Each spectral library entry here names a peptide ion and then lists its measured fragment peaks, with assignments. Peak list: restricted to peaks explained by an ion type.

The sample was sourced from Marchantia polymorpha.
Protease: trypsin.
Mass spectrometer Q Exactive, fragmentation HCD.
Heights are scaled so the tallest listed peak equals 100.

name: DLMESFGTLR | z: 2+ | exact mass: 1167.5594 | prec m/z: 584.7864
102.055  7 <immonium E>,
104.054  32 <immonium M>,
120.081  25 <immonium F>,
175.120  13 <y_1>,
201.124  100 <a_2>,
229.119  53 <b_2>,
233.096  10 <internal-ME-CO>,
261.090  13 <internal-ME>,
288.205  5 <y_2>,
360.158  7 <b_3>,
446.274  19 <y_4>,
593.345  19 <y_5>,
680.376  52 <y_6>,
809.414  41 <y_7>,
940.458  33 <y_8>
Confidence: 99%

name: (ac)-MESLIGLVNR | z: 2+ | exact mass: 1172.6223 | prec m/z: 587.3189
102.056  18 <immonium E>,
104.053  7 <immonium M>,
146.064  19 <a_1>,
158.093  2 <y_1-NH3>,
173.129  3 <internal-SL-CO>,
174.059  33 <b_1>,
175.120  12 <y_1>,
189.088  3 <internal-ES-CO>,
199.072  28 <internal-ES-H2O>,
201.125  3 <internal-SL>,
217.082  4 <internal-ES>,
272.136  7 <y_2-NH3>,
284.198  3 <internal-LIG>,
289.163  10 <y_2>,
303.101  25 <b_2>,
312.157  6 <internal-ESL-H2O>,
330.167  3 <internal-ESL>,
336.214  2 <y_6^2>,
362.141  6 <a_3>,
371.205  3 <y_3-NH3>,
372.123  84 <b_3-H2O>,
388.231  17 <y_3>,
390.134  29 <b_3>,
475.223  3 <a_4>,
485.208  35 <b_4-H2O>,
501.316  10 <y_4>,
503.219  11 <b_4>,
541.309  4 <y_5-NH3>,
558.337  100 <y_5>,
616.301  3 <b_5>,
654.395  3 <y_6-NH3>,
671.422  81 <y_6>,
673.322  2 <b_6>,
784.506  14 <y_7>,
871.538  18 <y_8>,
983.556  2 <y_9-NH3>,
1000.578  6 <y_9>
Confidence: 99%

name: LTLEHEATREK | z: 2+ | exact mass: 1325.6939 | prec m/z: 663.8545
110.072  33 <immonium H>,
129.103  26 <y_1-H2O>,
130.087  15 <y_1-NH3>,
147.113  16 <y_1>,
187.145  41 <a_2>,
197.130  32 <b_2-H2O>,
215.139  77 <b_2>,
310.215  44 <b_3-H2O>,
435.727  83 <y_7^2>,
491.239  28 <y_8-H2O^2>,
500.250  70 <y_8^2>,
556.792  67 <y_9^2>,
604.341  54 <y_5>,
607.317  61 <y_10^2>,
654.853  79 <parent-H2O^2>,
733.385  57 <y_6>,
870.448  100 <y_7>,
999.483  38 <y_8>
Confidence: 99%